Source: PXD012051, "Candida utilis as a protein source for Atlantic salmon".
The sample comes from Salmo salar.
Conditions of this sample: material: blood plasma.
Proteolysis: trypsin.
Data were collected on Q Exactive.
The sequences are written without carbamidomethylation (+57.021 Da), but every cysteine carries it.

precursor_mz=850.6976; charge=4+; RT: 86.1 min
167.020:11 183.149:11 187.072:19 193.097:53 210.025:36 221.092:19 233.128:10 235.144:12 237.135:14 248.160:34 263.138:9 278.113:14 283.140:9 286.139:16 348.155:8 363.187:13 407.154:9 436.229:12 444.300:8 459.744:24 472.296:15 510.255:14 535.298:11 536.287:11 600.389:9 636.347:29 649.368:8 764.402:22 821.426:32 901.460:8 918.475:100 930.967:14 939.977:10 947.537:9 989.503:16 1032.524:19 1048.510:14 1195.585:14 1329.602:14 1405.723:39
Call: KVMIKPYSPMTFVQTDKPIYNPGQTVNFR
Match probability: 90%
Molecular formula: C156H243N39O42S2
Calculated mass: 3398.7519 Da
Intensity explained: 55%
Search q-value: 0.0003
Protein match: Alpha-2-macroglobulin (LOC106612537, A0ABM3FAY5)
Location: 117-145
Protein's organism: Salmo salar
Precursor neutral mass: 3398.761 Da
Order not fixed by the main ion series: K1-I4, P6-S8, P9-K17, P18-I19, N27-R29
Explained peaks: y8 (918.475), y12 (1405.723), y7 (821.426), y5 (636.347), y8++ (459.744), y6 (764.402), y9 (1032.524), b17-NH3++ (989.503), b4 (472.296), y16-NH3++ (930.967), y10 (1195.585), int. YN (278.113), y3 (436.229), y4 (535.298), b5 (600.389), int. PGQ (283.140), b8 (947.537), int. PYS (348.155), a4 (444.300), y8-NH3 (901.460)